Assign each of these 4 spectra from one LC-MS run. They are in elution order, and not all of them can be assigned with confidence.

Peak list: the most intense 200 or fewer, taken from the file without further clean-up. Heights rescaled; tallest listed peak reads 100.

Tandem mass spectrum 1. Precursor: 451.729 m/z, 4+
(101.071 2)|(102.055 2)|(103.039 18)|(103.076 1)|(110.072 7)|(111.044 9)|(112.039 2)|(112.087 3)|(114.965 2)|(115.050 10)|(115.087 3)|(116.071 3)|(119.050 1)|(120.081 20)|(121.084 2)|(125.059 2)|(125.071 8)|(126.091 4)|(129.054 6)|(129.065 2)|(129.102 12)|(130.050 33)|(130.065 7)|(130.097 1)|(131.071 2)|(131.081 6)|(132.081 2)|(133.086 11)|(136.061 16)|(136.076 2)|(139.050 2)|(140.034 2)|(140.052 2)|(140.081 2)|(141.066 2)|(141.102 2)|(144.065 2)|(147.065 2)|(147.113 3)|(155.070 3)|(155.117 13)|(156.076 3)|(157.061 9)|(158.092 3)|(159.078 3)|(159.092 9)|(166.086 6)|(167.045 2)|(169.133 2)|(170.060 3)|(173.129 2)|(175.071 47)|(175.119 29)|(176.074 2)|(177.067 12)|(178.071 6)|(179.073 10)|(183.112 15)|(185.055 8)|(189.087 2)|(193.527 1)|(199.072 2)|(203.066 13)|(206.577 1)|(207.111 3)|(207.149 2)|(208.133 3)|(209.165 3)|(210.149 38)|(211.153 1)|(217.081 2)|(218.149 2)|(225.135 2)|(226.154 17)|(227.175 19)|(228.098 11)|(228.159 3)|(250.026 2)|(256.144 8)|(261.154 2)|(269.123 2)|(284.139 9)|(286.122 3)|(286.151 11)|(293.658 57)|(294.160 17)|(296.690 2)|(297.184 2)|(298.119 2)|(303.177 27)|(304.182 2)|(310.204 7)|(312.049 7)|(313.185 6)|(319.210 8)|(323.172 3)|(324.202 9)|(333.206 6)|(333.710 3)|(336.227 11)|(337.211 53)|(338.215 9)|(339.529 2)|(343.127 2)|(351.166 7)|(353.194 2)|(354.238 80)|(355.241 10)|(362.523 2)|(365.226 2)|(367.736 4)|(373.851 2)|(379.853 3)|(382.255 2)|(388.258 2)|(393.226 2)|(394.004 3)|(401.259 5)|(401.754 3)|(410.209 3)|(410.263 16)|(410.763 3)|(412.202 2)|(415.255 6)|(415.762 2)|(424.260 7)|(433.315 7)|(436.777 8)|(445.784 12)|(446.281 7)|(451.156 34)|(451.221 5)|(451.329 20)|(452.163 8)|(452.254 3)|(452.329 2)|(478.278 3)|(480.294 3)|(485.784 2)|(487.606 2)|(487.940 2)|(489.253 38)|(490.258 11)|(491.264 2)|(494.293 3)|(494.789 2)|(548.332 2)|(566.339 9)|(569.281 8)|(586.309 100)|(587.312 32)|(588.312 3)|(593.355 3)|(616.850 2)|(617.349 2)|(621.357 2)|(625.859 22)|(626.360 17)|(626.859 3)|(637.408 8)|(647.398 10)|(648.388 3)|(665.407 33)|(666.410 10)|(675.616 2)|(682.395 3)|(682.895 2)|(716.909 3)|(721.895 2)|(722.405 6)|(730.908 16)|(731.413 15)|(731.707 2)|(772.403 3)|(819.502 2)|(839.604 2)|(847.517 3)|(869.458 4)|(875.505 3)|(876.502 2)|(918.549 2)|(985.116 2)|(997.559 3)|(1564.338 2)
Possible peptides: {"DSAS[Phospho]LPRKPSVPWQR": 0.98}
Identified fragments: y4 at 586.309, y4²⁺ at 293.658, a2 at 175.071, y3 at 489.253, int(PRKPSV) at 665.407, y4 isotope at 587.312, y1 at 175.119, y2 at 303.177, y10²⁺ at 625.859, y10²⁺ isotope at 626.360, y4²⁺ isotope at 294.160, b2 at 203.066, y3 isotope at 490.258, y2-NH3 at 286.151, int(PRKPSV) isotope at 666.410, W immonium at 159.092, int(PRKPS) at 566.339, y4-NH3 at 569.281, b2-H2O at 185.055, int(KPS) at 313.185, y7 at 869.458, y10²⁺ 2nd isotope at 626.859, y1-NH3 at 158.092, y11²⁺ at 682.395, y6 at 772.403, R-NH3 immonium at 112.087, y12-H3PO4²⁺ at 716.909, y8 at 997.559, y4 2nd isotope at 588.312, Q immonium at 101.071, y10-NH3²⁺ at 617.349, b10³⁺ at 373.851, y11²⁺ isotope at 682.895, y3 2nd isotope at 491.264, y2 isotope at 304.182, y10-H2O²⁺ at 616.850, b4-H3PO4 at 343.127, int(PRK) at 382.255, a2 isotope at 176.074

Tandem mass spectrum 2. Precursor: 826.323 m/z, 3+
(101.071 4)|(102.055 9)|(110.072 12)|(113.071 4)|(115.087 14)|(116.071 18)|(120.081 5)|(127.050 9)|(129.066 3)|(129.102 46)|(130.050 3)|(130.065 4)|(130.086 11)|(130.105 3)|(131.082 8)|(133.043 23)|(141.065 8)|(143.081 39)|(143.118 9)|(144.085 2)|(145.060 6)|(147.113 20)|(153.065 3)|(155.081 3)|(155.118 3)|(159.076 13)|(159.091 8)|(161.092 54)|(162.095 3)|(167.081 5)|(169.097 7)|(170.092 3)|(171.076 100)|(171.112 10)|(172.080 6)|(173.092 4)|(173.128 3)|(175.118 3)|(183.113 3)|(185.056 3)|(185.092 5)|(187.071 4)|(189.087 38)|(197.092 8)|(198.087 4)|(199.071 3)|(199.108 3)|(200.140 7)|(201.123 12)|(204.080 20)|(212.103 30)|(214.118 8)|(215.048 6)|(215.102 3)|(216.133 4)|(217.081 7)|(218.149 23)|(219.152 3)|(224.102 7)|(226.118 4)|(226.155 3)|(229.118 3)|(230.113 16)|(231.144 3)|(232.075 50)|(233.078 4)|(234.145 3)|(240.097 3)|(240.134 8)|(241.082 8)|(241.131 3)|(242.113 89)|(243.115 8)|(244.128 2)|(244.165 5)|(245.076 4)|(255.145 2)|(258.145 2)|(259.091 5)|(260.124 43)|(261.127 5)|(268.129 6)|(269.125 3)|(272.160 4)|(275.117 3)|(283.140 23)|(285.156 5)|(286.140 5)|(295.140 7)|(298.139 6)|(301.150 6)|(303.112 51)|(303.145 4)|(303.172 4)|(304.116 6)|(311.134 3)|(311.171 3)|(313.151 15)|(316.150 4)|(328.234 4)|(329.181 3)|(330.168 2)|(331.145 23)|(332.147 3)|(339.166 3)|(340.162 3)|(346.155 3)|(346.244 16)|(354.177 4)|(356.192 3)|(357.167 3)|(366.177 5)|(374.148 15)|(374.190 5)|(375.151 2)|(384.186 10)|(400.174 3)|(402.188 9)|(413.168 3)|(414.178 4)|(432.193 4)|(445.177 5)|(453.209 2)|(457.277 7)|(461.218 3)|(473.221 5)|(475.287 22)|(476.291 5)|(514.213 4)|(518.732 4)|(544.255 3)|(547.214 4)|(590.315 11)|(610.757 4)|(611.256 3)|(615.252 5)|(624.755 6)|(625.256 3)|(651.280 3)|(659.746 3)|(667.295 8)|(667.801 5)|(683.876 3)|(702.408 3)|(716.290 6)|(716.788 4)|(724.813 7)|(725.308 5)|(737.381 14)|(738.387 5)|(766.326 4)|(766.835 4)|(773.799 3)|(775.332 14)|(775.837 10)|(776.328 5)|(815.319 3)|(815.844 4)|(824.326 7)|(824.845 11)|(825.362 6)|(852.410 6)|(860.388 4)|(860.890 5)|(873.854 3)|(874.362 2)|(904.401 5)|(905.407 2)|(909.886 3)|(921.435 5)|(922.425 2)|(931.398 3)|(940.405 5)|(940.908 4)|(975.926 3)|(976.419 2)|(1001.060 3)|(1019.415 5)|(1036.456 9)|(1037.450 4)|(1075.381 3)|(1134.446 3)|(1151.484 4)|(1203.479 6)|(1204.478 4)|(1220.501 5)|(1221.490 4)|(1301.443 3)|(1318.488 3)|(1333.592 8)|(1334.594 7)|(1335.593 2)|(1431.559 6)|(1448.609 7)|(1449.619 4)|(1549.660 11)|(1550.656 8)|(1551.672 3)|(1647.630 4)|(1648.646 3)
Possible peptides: {"TSAAAC[Carbamidomethyl]AVTDLS[Phospho]DDS[Phospho]DFDEKAK": 0.99}
Identified fragments: b2-H2O at 171.076, b3-H2O at 242.113, a2 at 161.092, int(AAC[Carbamidomethyl]) at 303.112, int(AC[Carbamidomethyl]) at 232.075, y1-H2O at 129.102, b3 at 260.124, int(AA) at 143.081, b2 at 189.087, int(SAA-H2O) at 212.103, y2 at 218.149, C(cam) immonium at 133.043, int(C[Carbamidomethyl]AV) at 331.145, y4 at 475.287, int(AC[Carbamidomethyl]-CO) at 204.080, y1 at 147.113, int(SAA) at 230.113, y3 at 346.244, int(AAAC[Carbamidomethyl]) at 374.148, b4-H2O at 313.151, y6 at 737.381, int(AA-CO) at 115.087, int(SA) at 159.076, y2-NH3 at 201.123, y1-NH3 at 130.086, y5 at 590.315, int(AV) at 171.112, b5-H2O at 384.186, int(AV-CO) at 143.118, y9-H3PO4 at 1036.456, E immonium at 102.055, int(AAA) at 214.118, int(EK-H2O) at 240.134, int(SA-CO) at 131.082, b3-H2O isotope at 243.115, int(SA-H2O) at 141.065, y2-H2O at 200.140, y14-H3PO4²⁺ at 824.326, int(TD) at 217.081, y4-H2O at 457.277, y7 at 852.410, b2-H2O isotope at 172.080, int(SAAA) at 301.150, y12-H3PO4²⁺ at 716.290, int(AAC[Carbamidomethyl]) isotope at 304.116, y12-H3PO4 at 1431.559, int(VTD-H2O) at 298.139, y8-H3PO4 at 921.435, y6 isotope at 738.387, y4 isotope at 476.291, y8 at 1019.415, b3 isotope at 261.127, b7-H2O at 615.252, F immonium at 120.081, int(VTD) at 316.150, y14-H3PO4 at 1647.630, y10-H3PO4 at 1151.484, int(AC[Carbamidomethyl]) isotope at 233.078, int(DE) at 245.076, int(C[Carbamidomethyl]AVT) at 432.193, int(AVT) at 272.160, y3-H2O at 328.234, y12-H3PO4²⁺ isotope at 716.788, y9-H3PO4 isotope at 1037.450, y9-H3PO4²⁺ at 518.732, int(TD-H2O) at 199.071, y11-H3PO4 at 1318.488, y14-H3PO4 isotope at 1648.646, int(C[Carbamidomethyl]AV) isotope at 332.147, y11-H3PO4²⁺ at 659.746, int(EKA) at 329.181, y15-H3PO4²⁺ at 873.854, y8-H3PO4²⁺ at 461.218, y13-H3PO4²⁺ at 773.799, y2 isotope at 219.152, int(EKA-H2O) at 311.171, a2 isotope at 162.095, int(DL) at 229.118, int(AAAC[Carbamidomethyl]) isotope at 375.151, y15-H3PO4²⁺ isotope at 874.362, int(TDL) at 330.168, int(AA) isotope at 144.085, int(EK) at 258.145

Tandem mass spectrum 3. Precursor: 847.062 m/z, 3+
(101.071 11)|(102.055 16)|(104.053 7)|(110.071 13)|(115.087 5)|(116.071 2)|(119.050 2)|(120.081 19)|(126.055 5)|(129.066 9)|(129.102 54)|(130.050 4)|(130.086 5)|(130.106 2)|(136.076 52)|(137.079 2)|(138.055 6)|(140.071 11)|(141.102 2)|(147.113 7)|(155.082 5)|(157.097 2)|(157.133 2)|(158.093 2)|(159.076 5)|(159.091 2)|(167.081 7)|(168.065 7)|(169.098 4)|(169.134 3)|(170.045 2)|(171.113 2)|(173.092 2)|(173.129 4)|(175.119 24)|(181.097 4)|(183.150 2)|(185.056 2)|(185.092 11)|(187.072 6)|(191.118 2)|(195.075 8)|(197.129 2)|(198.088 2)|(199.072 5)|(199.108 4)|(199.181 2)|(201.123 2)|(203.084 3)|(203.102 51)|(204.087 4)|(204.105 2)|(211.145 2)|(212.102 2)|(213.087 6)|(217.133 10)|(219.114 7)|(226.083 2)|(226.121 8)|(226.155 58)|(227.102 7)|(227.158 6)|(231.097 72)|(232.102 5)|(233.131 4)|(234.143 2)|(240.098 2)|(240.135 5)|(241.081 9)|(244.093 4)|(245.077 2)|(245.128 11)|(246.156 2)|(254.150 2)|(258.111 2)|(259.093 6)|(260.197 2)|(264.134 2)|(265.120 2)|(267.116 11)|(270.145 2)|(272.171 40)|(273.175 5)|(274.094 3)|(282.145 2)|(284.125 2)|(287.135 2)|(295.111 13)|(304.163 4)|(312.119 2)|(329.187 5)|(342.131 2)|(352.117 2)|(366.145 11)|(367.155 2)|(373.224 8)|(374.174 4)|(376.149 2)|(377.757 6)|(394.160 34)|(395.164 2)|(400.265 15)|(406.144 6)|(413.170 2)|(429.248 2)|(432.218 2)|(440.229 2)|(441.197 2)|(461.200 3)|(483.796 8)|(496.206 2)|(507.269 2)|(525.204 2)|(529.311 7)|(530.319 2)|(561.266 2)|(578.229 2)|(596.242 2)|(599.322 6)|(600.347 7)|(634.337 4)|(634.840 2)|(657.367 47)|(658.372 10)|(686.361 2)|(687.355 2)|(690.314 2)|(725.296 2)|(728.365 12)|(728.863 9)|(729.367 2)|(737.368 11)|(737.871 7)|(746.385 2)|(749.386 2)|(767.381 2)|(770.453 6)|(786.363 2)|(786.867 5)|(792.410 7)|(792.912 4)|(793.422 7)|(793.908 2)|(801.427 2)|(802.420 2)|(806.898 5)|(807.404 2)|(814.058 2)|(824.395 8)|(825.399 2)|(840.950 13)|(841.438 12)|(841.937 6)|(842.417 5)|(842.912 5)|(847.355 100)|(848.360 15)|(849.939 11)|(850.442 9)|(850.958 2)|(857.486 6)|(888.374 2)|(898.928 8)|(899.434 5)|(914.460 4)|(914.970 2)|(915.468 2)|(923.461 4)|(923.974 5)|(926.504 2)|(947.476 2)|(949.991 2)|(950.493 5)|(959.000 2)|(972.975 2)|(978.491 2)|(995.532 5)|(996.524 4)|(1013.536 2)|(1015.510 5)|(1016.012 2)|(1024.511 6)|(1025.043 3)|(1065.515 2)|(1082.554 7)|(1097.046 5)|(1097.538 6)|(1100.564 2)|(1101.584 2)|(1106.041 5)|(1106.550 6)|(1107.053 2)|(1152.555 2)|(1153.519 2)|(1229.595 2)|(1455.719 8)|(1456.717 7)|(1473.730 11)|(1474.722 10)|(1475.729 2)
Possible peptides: {"TEYMAFPKPFESSS[Phospho]SIGAEKPR": 0.35, "TEYMAFPKPFES[Phospho]SSSIGAEKPR": 0.35, "TEYMAFPKPFESS[Phospho]SSIGAEKPR": 0.30}
Same sequence; the site is what is uncertain.
Identified fragments (first sequence): b2 at 231.097, int(PK) at 226.155, Y immonium at 136.076, a2 at 203.102, y6 at 657.367, y2 at 272.171, b3 at 394.160, y1 at 175.119, F immonium at 120.081, E immonium at 102.055, y3 at 400.265, int(YM) at 295.111, y14-H3PO4 at 1473.730, int(FP) at 245.128, int(YMA) at 366.145, y16-H3PO4²⁺ at 849.939, int(GA-CO) at 101.071, int(YM-CO) at 267.116, y14-H3PO4²⁺ at 737.368, int(FP-CO) at 217.133, y14-H3PO4 isotope at 1474.722, y6 isotope at 658.372, y16-H3PO4²⁺ isotope at 850.442, int(GA) at 129.066, int(FPK) at 373.224, y16²⁺ at 898.928, int(AF) at 219.114, y14-H3PO4²⁺ isotope at 737.871, y4 at 529.311, y5 at 600.347, M immonium at 104.053, y19-H3PO4²⁺ at 1024.511, b2-H2O at 213.087, y7 at 770.453, y8 at 857.486, int(PKPFE) at 599.322, y20-H3PO4²⁺ isotope at 1106.550, int(PK) isotope at 227.158, y6²⁺ at 329.187, y20-H3PO4²⁺ at 1106.041, b2 isotope at 232.102, y16²⁺ isotope at 899.434, y2 isotope at 273.175, int(PFE) at 374.174, int(SI-CO) at 173.129, int(PFES) at 461.200, int(MA) at 203.084, y9-H3PO4 at 926.504, b5 at 596.242, y11-H3PO4 at 1100.564, b4 at 525.204, b3 isotope at 395.164, y14²⁺ at 786.363, b5-H2O at 578.229, y1-NH3 at 158.093, y18-H3PO4²⁺ at 959.000, b3-H2O at 376.149, int(SI) at 201.123, y20-H3PO4²⁺ 2nd isotope at 1107.053, Y immonium isotope at 137.079, y10-H3PO4²⁺ at 507.269, y14-H3PO4 2nd isotope at 1475.729, y8²⁺ at 429.248, int(IG) at 171.113, y4 isotope at 530.319, a2 isotope at 204.105, y10-H3PO4 at 1013.536, int(AF-CO) at 191.118, b9 at 1065.515, b6-H2O at 725.296

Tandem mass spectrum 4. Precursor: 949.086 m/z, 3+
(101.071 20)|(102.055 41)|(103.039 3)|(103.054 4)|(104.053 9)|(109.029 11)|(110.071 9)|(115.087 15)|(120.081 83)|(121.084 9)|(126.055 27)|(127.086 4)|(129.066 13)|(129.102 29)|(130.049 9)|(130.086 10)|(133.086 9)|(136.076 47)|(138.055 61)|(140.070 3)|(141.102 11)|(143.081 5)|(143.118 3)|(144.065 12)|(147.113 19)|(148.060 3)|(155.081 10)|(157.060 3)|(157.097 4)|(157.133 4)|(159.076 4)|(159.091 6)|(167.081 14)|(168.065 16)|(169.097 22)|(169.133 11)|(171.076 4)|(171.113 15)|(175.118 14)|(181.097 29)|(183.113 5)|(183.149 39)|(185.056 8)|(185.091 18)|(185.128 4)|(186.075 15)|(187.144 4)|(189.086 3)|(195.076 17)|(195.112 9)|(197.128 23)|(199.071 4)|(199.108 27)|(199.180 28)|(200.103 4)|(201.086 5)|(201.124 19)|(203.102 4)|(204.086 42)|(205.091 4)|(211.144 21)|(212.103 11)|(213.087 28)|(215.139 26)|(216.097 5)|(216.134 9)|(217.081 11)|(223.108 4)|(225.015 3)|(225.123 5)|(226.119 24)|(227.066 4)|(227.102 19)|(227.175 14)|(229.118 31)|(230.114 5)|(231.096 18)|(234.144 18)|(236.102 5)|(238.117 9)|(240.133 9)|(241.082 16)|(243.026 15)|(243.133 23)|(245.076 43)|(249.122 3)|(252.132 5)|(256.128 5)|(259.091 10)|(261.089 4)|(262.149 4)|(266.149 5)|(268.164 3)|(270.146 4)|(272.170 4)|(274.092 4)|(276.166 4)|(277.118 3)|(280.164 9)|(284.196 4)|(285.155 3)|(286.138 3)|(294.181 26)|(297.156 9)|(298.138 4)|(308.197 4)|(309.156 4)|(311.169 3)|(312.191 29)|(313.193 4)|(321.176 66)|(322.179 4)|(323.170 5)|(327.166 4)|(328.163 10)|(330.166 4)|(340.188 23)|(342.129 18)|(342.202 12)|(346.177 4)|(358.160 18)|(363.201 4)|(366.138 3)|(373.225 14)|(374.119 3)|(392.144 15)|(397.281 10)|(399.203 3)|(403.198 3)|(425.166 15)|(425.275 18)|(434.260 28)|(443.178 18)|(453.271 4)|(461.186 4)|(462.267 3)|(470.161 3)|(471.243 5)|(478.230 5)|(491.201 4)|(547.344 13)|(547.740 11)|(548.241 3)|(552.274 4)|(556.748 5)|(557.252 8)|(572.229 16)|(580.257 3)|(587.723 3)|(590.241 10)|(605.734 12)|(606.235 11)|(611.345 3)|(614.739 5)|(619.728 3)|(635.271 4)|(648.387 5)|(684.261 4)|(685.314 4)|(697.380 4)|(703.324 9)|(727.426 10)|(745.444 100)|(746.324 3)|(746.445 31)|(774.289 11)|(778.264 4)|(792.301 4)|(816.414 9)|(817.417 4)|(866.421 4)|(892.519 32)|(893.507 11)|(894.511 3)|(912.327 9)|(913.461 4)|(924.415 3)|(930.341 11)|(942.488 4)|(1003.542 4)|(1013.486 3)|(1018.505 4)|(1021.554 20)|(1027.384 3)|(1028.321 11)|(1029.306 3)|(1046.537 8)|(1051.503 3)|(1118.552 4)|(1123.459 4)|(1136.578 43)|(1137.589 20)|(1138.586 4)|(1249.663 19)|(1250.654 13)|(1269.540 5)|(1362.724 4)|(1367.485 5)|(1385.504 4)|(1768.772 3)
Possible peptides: {"ETETFSDS[Phospho]S[Phospho]PIEIIDEFPTLISSK": 0.40, "ETETFS[Phospho]DSS[Phospho]PIEIIDEFPTLISSK": 0.25, "ETET[Phospho]FSDSS[Phospho]PIEIIDEFPTLISSK": 0.10, "ETETFS[Phospho]DS[Phospho]SPIEIIDEFPTLISSK": 0.05}
Same sequence; the site is what is uncertain.
Identified fragments (first sequence): y7 at 745.444, F immonium at 120.081, y3 at 321.176, y10 at 1136.578, a1 at 102.055, y8 at 892.519, y7 isotope at 746.445, y1-H2O at 129.102, int(PTL) at 312.191, y4 at 434.260, b2-H2O at 213.087, int(PTL-H2O) at 294.181, int(PIE) at 340.188, y10 isotope at 1137.589, y9 at 1021.554, y11 at 1249.663, y1 at 147.113, b2 at 231.096, b3-H2O at 342.129, b4-H2O at 443.178, int(IDE) at 358.160, int(PTLI) at 425.275, y2 at 234.144, int(DEF) at 392.144, y7²⁺ at 373.225, y5 at 547.344, int(IID) at 342.202, y7-H2O at 727.426, y1-NH3 at 130.086, b5-H2O at 590.241, int(FPT-H2O) at 328.163, F immonium isotope at 121.084, y2-H2O at 216.134, int(EIID) at 471.243, y6 at 648.387, y9-H2O at 1003.542, a2 at 203.102, b7-H2O at 792.301, b4 at 461.186, int(PTL) isotope at 313.193, int(FPT) at 346.177, y3 isotope at 322.179, y10 2nd isotope at 1138.586, b12-H3PO4 at 1385.504, int(PIEI) at 453.271

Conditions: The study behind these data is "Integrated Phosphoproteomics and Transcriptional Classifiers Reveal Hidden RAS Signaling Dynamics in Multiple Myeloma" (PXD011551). Species sampled: Homo sapiens. Sample conditions: health: multiple myeloma; strain: AMO-1; extract: phosphopeptide enrichment (Fe3+-IMAC). Peptides were generated by digestion with trypsin. The instrument was Q Exactive Plus, and the fragmentation method was HCD.